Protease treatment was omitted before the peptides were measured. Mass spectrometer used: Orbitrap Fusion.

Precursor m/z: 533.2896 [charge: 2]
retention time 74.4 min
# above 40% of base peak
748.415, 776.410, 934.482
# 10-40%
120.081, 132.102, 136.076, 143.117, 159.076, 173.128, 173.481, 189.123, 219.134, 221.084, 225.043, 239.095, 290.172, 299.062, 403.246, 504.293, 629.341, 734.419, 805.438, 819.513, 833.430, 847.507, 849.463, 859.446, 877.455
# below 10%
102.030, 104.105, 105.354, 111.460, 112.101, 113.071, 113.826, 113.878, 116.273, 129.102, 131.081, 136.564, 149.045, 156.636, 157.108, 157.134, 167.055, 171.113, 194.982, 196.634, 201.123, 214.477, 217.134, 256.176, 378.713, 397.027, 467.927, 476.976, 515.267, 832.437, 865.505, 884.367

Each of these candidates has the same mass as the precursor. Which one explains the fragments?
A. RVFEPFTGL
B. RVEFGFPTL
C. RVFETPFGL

A fits best. b and y ions with a match: 9 for A, 4 for B and 6 for C.

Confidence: secure, 99%
Peak identities: 120.081 is imm(F), 132.102 is y1, 171.113 is y2-H2O, 189.123 is y2, 256.176 is b2, 290.172 is y3, 403.246 is b3, 515.267 is b4-NH3, 629.341 is b5, 748.415 is a6, 776.410 is b6, 849.463 is a7, 859.446 is b7-H2O, 877.455 is b7, 934.482 is b8